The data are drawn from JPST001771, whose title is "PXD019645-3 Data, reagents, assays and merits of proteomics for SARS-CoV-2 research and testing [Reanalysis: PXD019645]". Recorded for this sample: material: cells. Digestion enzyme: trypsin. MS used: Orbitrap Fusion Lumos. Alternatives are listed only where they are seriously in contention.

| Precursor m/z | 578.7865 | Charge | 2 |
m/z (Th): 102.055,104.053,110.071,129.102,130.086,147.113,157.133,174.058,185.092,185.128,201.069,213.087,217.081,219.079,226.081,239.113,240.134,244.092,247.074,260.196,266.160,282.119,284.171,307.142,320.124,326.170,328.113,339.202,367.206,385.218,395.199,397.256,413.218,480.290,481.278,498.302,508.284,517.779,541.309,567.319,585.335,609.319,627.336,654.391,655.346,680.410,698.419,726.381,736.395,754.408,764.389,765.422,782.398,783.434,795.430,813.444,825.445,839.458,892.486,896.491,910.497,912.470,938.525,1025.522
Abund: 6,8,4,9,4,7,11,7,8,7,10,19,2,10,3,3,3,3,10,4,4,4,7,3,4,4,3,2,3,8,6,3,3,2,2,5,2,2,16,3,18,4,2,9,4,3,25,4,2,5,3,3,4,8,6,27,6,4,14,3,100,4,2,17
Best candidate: MDPDLSLTHK
ID confidence: almost certain, 99%
Modifications: none
Chemical formula: C49H81N13O17S
Monoisotopic mass: 1155.5594 Da
Precursor mass error: -0.8 ppm
Intensity explained: 67%
Cleavages seen: 9 of 9
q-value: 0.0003
Neutral mass: 1155.558 Da
Identified fragments: imm. M (104.053), imm. H (110.071), y1-18 (129.102), y1-17 (130.086), y1 (147.113), DP-28 internal (185.092), DP internal (213.087), a2 (219.079), TH internal (239.113), b2 (247.074), y2-18 (266.160), y2 (284.171), PDL internal (326.170), DPD internal (328.113), y3-18 (367.206), y3 (385.218), y4-18 (480.290), y4-17 (481.278), y4 (498.302), y5-18 (567.319), y5 (585.335), PDLSLT internal (627.336), y6-18 (680.410), y6 (698.419), y7-18 (795.430), y7 (813.444), y8-18 (892.486), y8 (910.497), y9 (1025.522)